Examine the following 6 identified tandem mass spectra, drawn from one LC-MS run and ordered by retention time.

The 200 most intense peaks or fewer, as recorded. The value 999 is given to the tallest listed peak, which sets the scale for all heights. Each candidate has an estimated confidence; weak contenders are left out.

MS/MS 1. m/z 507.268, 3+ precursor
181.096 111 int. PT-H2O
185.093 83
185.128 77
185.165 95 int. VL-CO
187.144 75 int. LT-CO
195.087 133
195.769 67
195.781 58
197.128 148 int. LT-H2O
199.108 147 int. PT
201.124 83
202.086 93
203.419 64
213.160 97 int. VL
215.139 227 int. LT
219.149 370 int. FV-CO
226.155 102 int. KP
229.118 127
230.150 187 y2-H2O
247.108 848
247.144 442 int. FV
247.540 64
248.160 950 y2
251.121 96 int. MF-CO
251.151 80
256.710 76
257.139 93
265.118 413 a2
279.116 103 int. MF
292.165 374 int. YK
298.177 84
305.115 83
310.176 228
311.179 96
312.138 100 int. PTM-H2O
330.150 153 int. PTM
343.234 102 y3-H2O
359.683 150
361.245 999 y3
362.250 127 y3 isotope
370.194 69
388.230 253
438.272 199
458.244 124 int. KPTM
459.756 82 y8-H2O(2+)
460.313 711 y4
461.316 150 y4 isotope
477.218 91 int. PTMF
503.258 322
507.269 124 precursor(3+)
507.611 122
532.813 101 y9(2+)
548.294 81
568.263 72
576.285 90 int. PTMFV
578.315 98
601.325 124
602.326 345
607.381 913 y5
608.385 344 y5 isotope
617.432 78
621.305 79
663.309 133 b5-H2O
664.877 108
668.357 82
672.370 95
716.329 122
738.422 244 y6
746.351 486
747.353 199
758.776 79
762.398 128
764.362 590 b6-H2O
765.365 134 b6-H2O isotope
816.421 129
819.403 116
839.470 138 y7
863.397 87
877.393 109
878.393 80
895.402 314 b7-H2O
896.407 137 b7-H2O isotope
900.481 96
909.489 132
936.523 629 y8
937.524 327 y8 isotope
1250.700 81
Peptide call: EYYKPTMFVLTK - 0.99
Modified residues: none; Chemical formula: C73H110N14O19S

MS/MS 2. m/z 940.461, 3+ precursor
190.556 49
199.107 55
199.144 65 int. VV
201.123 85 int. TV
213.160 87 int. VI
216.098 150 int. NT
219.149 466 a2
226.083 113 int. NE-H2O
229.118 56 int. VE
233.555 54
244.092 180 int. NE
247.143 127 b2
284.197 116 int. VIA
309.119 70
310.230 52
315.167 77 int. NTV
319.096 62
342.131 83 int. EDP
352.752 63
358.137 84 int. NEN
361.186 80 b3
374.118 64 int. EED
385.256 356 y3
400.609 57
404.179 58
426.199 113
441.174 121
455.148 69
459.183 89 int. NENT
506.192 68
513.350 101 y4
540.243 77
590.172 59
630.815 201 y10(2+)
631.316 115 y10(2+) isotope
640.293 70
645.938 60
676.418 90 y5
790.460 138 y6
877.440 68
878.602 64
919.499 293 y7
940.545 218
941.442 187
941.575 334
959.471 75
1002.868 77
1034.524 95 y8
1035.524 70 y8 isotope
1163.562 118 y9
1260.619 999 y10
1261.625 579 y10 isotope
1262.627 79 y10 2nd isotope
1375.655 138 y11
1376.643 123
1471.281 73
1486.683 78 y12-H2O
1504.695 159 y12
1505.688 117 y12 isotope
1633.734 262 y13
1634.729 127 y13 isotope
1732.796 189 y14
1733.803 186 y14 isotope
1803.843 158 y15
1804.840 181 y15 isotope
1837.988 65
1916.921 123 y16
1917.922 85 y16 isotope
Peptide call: FVNENTVVIAVEEDPEDENYKPLR - 0.99
Modified residues: none; Chemical formula: C124H191N31O44

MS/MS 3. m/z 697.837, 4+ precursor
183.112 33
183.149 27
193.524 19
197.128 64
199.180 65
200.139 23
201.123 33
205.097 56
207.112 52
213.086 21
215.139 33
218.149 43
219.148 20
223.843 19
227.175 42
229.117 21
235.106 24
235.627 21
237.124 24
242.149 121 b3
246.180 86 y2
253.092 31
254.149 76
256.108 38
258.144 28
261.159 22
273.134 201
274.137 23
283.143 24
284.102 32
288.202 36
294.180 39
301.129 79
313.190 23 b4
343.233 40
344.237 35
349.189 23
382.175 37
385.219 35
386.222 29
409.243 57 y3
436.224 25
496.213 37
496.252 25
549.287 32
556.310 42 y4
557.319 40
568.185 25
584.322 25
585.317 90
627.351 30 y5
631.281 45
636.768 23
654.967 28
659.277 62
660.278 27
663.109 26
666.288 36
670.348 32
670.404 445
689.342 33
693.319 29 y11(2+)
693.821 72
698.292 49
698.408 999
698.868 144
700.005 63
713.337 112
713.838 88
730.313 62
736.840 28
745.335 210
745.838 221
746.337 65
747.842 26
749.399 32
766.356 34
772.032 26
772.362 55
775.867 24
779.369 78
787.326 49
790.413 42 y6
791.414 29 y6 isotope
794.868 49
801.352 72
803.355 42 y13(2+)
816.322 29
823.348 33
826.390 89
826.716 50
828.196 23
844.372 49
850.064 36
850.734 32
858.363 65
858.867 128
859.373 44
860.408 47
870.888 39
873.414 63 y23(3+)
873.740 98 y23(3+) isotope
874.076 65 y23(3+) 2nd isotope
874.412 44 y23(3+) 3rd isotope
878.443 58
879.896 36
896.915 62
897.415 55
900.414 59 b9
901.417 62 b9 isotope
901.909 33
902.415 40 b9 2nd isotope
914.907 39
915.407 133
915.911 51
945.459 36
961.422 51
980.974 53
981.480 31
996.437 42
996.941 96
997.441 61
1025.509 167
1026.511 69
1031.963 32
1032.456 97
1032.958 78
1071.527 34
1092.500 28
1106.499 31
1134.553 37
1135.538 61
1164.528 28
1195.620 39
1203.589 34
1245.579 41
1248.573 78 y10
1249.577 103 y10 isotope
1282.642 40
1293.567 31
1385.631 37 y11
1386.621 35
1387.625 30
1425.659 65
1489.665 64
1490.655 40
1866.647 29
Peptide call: GLAAYTDHAAVLGYHDDDIYAFYVK - 0.90
Modified residues: none; Chemical formula: C130H182N30O39

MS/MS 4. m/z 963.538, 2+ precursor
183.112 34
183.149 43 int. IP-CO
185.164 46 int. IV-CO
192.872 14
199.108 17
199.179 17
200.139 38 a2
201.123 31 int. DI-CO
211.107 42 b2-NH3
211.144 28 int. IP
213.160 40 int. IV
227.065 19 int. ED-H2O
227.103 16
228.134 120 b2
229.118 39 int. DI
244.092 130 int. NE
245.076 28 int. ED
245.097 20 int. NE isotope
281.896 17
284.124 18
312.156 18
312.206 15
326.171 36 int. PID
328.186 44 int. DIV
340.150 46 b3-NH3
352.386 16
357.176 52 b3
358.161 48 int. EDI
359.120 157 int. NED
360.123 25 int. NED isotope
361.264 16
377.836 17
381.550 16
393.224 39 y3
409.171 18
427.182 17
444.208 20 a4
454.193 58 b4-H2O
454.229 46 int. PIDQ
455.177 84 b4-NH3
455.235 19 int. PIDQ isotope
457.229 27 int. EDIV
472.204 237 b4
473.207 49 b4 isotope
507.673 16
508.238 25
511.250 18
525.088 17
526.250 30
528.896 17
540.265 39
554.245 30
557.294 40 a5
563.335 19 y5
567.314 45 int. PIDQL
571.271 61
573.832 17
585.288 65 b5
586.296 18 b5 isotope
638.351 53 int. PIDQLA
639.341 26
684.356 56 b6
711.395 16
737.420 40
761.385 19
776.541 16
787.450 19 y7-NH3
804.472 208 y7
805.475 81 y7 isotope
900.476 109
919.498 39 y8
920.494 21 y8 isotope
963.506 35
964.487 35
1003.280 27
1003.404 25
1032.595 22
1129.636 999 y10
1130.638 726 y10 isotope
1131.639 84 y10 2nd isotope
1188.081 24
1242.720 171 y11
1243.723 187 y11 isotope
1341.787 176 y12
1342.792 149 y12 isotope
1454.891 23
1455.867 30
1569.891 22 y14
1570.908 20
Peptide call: LNEDIVIPIDQLAVFAR - 0.99
Modified residues: none; Chemical formula: C88H144N22O26

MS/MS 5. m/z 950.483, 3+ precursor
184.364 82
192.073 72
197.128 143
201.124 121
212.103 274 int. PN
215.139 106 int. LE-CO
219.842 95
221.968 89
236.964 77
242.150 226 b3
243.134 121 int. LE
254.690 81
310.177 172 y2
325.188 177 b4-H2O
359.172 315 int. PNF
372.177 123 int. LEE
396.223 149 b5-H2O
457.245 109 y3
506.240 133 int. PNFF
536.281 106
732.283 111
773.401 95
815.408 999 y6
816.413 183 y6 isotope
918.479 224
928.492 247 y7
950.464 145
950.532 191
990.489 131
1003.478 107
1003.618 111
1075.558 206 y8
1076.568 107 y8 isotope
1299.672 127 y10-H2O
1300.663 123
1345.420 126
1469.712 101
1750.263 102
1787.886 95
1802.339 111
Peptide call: GLATAGYNDDLAKLEEIFLPNFFYK - 0.90
Modified residues: none; Chemical formula: C135H197N29O39

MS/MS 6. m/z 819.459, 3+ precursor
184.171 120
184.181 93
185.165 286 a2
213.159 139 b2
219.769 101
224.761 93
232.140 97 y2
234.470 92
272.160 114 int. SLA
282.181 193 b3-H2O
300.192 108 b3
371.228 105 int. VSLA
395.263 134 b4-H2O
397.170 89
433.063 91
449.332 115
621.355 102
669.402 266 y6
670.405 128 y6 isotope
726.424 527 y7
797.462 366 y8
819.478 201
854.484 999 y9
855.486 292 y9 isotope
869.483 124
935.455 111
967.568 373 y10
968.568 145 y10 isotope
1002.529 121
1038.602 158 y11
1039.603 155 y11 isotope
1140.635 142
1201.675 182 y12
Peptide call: IVSLAPSLTEMLYAIGAGPQLVGR - 0.90
Modified residues: none; Chemical formula: C111H186N28O32S

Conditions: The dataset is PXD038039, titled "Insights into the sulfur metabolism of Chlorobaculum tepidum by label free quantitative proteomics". Source organism: Chlorobaculum tepidum TLS. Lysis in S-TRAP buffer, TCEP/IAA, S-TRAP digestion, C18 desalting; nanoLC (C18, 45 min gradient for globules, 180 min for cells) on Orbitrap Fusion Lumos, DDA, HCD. Sample details: material: whole cell lysate; time: 40 hours post incubation. Proteins were subjected to digestion with trypsin. Fragmentation was done with HCD.